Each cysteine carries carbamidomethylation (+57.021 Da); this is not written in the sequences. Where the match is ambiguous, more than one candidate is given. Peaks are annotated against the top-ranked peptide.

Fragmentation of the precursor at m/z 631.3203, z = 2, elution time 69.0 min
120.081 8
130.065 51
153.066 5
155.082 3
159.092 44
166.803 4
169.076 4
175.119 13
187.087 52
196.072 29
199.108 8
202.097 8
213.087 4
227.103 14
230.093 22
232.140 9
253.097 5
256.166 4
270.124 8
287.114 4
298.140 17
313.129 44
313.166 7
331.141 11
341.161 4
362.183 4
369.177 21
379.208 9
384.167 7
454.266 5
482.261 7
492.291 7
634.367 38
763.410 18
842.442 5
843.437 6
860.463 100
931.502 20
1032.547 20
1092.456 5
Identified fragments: [(120.081, "imm. F"), (159.092, "imm. W"), (175.119, "y1"), (199.108, "int PE-CO"), (202.097, "a1"), (227.103, "int PE"), (230.093, "b1"), (232.140, "y2"), (256.166, "int AAL"), (298.140, "int APE"), (313.129, "b2-H2O"), (331.141, "b2"), (362.183, "y3-NH3"), (369.177, "int APEA"), (379.208, "y3"), (384.167, "b3-H2O"), (482.261, "int PEAAL"), (492.291, "y4"), (634.367, "y6"), (763.410, "y7"), (843.437, "y8-NH3"), (860.463, "y8"), (931.502, "y9"), (1032.547, "y10")]
Matches:
1. (+43.01)-WTAPEAALFGR: 0.99
Modifications: carbamylation on the N-terminus | Calculated mass: 1260.6251 Da | Precursor mass error: +0.7 ppm | Explained intensity: 70% | Bond coverage: 9 of 10 | Protein match: Tyrosine-protein kinase Fgr (FGR, P09769) | Taxon: Homo sapiens

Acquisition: Organism(s): Homo sapiens. Conditions of this sample: clinical group: histologically normal; time: adult; material: monocytes; extract: basic reversed-phase peptide fractionation; method: basic reversed-phase fractionation, LTQ Orbitrap Velos; fraction: 20. Digestion enzyme: trypsin. Fragmentation: HCD.